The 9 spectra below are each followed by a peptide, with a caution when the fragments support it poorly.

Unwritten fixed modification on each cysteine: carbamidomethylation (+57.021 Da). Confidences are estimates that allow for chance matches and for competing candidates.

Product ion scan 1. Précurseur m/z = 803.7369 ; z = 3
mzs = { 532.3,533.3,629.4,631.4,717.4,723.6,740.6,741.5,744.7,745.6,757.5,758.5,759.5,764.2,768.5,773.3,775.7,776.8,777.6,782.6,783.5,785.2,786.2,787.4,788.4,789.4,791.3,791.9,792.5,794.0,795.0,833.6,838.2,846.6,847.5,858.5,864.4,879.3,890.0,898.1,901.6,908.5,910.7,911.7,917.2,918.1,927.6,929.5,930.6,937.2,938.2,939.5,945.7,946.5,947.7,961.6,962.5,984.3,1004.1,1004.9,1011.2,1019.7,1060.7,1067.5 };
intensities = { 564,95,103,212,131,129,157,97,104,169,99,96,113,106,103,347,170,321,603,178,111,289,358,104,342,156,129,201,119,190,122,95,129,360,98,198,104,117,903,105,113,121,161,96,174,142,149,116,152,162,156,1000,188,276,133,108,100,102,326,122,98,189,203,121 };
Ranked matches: no confident match

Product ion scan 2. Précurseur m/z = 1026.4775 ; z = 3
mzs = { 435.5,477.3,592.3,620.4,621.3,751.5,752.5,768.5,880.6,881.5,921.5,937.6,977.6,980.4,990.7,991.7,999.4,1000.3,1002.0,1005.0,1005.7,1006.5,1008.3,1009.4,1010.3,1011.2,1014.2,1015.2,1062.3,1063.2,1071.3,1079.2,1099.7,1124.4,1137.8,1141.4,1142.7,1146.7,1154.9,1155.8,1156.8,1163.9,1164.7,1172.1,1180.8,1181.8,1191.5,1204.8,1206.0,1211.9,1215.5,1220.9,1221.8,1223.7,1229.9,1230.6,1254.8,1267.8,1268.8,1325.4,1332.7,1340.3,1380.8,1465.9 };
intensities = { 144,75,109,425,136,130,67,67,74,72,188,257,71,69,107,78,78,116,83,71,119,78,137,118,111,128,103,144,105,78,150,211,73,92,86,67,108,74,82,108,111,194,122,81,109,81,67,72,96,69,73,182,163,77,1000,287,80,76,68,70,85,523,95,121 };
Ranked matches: unknown

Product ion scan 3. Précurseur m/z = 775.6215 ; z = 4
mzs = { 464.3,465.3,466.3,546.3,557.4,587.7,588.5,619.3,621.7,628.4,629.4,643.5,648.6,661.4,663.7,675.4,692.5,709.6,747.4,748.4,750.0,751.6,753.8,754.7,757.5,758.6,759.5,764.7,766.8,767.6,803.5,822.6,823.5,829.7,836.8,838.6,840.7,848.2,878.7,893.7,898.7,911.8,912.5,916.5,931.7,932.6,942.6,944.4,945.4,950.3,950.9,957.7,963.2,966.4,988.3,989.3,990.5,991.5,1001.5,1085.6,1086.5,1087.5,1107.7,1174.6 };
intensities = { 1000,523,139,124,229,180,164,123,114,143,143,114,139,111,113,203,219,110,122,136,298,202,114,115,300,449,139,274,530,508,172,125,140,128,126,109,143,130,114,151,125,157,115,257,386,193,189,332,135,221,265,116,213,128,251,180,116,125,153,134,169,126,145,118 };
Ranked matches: unidentified

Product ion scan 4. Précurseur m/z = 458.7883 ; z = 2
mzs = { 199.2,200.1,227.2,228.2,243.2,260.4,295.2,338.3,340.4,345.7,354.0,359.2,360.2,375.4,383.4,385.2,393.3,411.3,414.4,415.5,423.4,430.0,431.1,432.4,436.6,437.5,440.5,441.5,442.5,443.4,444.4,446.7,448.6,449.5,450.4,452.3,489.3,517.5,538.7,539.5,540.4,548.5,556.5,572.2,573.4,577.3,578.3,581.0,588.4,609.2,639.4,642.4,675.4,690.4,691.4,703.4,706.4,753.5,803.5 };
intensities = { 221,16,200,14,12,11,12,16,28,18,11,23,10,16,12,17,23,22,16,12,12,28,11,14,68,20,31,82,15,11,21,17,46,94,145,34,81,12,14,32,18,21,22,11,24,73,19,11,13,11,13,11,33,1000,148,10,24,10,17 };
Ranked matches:
1. LIIESTIK 90%
Modifications: none
Error: -2.2 ppm
Cleavages seen: 3 of 7
What each peak is: 577.3 y5, 690.4 y6, 227.2 b2, 340.4 b3, 556.5 b5, 199.2 a2, 441.5 a4, 578.3 y5 iso1, 691.4 y6 iso1

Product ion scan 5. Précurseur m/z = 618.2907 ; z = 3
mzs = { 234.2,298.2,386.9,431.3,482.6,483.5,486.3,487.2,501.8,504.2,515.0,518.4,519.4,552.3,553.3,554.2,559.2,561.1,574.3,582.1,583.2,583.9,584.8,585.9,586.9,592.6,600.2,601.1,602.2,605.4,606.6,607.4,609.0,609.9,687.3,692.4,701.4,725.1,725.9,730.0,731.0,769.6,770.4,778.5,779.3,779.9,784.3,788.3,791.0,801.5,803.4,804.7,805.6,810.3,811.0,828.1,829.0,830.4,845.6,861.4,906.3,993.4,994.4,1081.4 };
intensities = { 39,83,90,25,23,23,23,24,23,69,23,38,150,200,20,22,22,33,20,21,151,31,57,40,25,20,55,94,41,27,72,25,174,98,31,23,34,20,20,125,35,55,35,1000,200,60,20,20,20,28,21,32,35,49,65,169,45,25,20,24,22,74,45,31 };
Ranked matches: no reliable match

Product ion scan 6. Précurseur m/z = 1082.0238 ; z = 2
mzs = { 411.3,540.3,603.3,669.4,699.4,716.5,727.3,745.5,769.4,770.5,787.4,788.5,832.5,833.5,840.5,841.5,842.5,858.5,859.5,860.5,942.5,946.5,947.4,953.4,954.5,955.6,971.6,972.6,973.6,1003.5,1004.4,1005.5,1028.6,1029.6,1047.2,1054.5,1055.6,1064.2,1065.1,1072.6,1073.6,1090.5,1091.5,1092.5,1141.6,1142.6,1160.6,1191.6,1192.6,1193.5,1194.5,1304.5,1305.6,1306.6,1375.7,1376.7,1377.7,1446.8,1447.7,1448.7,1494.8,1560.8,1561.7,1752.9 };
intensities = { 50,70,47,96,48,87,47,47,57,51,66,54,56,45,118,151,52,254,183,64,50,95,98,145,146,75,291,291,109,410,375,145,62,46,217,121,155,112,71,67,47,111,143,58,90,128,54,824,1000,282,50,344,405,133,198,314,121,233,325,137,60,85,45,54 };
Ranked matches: none found

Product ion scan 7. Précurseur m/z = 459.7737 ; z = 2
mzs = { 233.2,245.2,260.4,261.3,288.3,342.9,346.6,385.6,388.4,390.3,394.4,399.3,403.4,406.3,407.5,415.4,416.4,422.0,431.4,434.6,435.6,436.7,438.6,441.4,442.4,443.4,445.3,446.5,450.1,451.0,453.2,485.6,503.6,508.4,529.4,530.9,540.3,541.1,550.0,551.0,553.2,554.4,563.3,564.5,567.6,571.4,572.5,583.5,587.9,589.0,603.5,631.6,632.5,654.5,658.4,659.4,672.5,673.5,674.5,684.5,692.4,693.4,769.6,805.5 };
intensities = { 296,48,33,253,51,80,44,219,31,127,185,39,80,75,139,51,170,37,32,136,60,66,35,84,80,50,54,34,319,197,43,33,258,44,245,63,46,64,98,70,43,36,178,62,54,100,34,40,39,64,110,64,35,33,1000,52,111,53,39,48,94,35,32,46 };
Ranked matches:
1. LFEIQRI 85%
2. anything else 15%
Modifications: none
Error: -0.7 ppm
Cleavages seen: 5 of 6
What each peak is: 288.3 y2, 416.4 y3, 529.4 y4, 658.4 y5, 805.5 y6, 403.4 y6^2, 261.3 b2, 390.3 b3, 631.6 b5, 399.3 y3-17, 769.6 b6-18, 233.2 a2, 394.4 b6^2 or y6-18^2, 632.5 b5 iso1, 659.4 y5 iso1

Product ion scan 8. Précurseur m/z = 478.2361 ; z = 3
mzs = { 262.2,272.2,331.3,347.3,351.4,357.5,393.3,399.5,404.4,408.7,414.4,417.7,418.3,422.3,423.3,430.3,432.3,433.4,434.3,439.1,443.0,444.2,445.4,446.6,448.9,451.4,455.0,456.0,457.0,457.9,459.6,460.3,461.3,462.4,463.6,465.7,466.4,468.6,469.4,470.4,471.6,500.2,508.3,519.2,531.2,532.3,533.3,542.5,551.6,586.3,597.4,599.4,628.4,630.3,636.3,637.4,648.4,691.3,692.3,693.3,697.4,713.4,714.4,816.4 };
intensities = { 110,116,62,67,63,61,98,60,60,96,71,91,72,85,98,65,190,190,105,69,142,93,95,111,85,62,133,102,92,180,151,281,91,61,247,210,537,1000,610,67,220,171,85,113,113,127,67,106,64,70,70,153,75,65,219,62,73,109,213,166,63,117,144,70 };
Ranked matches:
1. REDVVDAETSSPK 80%
2. anything else 20%
What each peak is: 331.3 y3, 418.3 y4, 519.2 y5, 648.4 y6, 417.7 y8^2, 500.2 b4, 599.4 b5, 714.4 b6, 393.3 b7^2, 457.9 b8^2, 816.4 y8-18

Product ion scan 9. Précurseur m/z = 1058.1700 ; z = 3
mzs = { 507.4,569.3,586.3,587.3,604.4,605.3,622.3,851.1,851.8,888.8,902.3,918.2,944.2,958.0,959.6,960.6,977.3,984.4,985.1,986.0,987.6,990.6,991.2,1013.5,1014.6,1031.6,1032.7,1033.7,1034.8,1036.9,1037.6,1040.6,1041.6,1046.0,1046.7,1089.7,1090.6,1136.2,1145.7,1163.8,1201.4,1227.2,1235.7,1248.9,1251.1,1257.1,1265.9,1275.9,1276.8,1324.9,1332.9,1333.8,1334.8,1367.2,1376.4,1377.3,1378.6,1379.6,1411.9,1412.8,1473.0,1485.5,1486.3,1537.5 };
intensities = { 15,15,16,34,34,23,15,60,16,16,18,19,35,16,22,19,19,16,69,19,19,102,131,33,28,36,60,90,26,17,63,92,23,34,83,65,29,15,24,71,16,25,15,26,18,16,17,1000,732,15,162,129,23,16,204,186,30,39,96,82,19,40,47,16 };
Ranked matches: no peptide assigned

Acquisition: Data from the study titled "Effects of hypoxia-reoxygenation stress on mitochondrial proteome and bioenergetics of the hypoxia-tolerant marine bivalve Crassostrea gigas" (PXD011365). Sample origin: Magallana gigas. Protease used: trypsin. Low-resolution MS/MS; allow 0.5 m/z on fragment masses.